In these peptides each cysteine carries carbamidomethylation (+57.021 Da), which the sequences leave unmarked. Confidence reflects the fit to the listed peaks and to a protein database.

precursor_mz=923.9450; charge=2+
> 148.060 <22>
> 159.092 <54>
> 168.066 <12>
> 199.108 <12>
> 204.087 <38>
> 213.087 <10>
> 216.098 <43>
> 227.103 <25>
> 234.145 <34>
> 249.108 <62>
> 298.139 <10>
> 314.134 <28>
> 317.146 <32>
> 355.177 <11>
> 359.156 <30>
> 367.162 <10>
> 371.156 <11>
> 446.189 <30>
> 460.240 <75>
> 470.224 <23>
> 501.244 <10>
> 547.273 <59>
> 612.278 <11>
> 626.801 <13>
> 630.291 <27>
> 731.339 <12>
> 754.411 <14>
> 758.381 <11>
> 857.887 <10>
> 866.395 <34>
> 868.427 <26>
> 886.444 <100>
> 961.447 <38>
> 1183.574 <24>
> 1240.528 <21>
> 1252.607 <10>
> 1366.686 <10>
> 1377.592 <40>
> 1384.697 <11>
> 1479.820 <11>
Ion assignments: 148.060 y1, 249.108 y2, 961.447 y9, 501.244 b4, 630.291 b5, 758.381 b6, 886.444 b7, 1183.574 b10, 359.156 y3-H2O, 446.189 y4-H2O, 355.177 b3-H2O, 612.278 b5-H2O, 868.427 b7-H2O, 626.801 b11-H2O++, 199.108 int(PE-CO), 216.098 int(SQ), 227.103 int(PE), 298.139 int(PEA), 317.146 int(SQT), 159.092 immonium W
Plausible peptides:
1. VSWQEKQPEASISQTE (0.90)
Mods: none; Intensity explained: 55%; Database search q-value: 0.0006; Protein: Protein mono-ADP-ribosyltransferase PARP4 (Parp4, E9PYK3); Order taken from the database: V1-Q4, P8-A10, S11-Q14

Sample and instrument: There was no protease digestion in this experiment. Instrument | Q Exactive.